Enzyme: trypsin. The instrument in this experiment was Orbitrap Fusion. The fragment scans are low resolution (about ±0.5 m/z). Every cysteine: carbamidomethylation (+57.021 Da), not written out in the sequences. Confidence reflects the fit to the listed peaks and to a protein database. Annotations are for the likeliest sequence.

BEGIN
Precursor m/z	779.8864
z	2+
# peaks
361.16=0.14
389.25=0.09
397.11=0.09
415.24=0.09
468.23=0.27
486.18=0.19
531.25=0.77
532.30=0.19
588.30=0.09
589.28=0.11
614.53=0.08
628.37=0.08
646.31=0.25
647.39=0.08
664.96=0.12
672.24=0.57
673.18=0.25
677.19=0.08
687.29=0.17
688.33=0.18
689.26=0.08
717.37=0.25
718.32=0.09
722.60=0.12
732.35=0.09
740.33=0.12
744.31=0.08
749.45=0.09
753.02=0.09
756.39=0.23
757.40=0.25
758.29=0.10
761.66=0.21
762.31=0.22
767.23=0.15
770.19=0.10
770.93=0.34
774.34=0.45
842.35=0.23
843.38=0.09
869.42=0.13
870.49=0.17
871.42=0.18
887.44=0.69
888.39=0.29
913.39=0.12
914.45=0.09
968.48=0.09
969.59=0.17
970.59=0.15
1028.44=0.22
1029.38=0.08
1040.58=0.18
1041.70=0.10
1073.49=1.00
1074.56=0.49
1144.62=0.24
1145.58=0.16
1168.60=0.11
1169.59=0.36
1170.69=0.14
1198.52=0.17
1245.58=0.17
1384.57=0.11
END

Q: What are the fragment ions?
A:
y2 +WR 361.16
y4 +GL 531.25
y5 +D 646.31
y6 +A 717.37
y7 +G 774.34
y8 +L 887.44
y9 +W 1073.49
y10 +A 1144.62
y11 +T 1245.58
y13 2+ +PT 722.60
b4 415.24
b5 +A 486.18
b6 +W 672.24
b8 +LG 842.35
b9 +A 913.39
b10 +D 1028.44
b12 +GL 1198.52
b13 +W 1384.57
y7-H2O 756.39
y8-H2O 869.42
b4-H2O 397.11
b5-H2O 468.23
a7 or y7-NH3 757.40
p-H2O 2+ 770.93
y4 M+1 532.30
y5 M+1 647.39
b6 M+1 673.18
y6 M+1 718.32
b8 M+1 843.38
y8 M+1 888.39
b10 M+1 1029.38
y9 M+1 1074.56
y10 M+1 1145.58

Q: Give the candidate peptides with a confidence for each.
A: DPTTAWLGADGLWR
Estimated confidence: very strong